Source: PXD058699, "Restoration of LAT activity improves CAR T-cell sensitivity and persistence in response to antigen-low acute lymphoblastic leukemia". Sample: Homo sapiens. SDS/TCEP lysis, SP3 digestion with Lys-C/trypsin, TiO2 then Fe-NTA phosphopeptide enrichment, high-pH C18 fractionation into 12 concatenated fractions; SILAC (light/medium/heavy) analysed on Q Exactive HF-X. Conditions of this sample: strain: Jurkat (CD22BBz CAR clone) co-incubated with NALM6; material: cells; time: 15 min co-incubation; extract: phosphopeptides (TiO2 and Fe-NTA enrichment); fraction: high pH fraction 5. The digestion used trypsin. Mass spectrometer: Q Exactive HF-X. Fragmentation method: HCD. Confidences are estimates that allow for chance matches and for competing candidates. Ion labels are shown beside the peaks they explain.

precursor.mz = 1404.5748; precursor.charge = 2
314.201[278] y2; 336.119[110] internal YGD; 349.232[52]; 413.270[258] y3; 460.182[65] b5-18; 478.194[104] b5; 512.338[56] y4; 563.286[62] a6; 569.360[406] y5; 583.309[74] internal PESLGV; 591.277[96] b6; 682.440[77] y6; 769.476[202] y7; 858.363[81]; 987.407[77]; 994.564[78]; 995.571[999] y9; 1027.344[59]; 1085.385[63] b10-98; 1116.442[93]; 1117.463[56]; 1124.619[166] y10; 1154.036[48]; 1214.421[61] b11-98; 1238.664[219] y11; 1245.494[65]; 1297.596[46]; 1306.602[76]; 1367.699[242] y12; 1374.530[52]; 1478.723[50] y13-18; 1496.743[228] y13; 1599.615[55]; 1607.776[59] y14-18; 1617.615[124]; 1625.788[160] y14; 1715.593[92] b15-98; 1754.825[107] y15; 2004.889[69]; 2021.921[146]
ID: AAYGDLS(+79.97)S(+79.97)EEEEENEPESLGVVYK(+4.03)
P(correct): 99%
Next best: none in contention
Mods: phosphorylation on S7, phosphorylation on S8 and a SILAC label on K24
Monoisotopic mass: 2807.1289 Da
Neutral mass: 2807.135 Da